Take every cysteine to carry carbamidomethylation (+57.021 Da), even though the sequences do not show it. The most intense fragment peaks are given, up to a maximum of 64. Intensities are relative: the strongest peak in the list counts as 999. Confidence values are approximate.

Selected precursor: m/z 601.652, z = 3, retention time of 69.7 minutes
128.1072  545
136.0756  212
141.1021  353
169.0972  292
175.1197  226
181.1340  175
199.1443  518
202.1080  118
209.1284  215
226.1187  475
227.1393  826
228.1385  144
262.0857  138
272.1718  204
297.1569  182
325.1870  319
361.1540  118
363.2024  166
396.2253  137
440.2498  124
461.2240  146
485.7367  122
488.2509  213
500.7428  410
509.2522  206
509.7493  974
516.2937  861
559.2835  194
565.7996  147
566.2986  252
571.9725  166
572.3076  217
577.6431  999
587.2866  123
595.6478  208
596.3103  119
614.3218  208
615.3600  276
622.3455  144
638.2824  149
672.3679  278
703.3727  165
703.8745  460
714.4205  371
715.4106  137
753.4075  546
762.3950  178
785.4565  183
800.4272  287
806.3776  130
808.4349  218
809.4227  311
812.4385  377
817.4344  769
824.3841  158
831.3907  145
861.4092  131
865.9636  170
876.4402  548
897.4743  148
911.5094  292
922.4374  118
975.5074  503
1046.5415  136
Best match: APQVYILPPPAEQLSR + an aluminium ion in place of three protons (+23.958 Da) (site open)
Chance of being right: 90%
Alternative assignments: none
Precursor neutral mass: 1801.934 Da
Labelled peaks:
509.7493 y9++
500.7428 y9-H2O++
714.4205 int. PQVYIL
141.1021 a2
325.1870 int. PQV
809.4227 y14-NH3++
169.0972 b2
672.3679 b6
566.2986 y10++
175.1197 y1
488.2509 int. PQVY
136.0756 imm Y
595.6478 precursor-H2O+++
614.3218 y11-NH3++
559.2835 b5
785.4565 b7
297.1569 b3
363.2024 int. PPPA
824.3841 y7
638.2824 y5-H2O
461.2240 y8++
396.2253 b4
806.3776 y7-H2O

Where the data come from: Organism: Mus musculus. Digestion enzyme: trypsin. How were the spectra acquired? On Q Exactive HF, using HCD.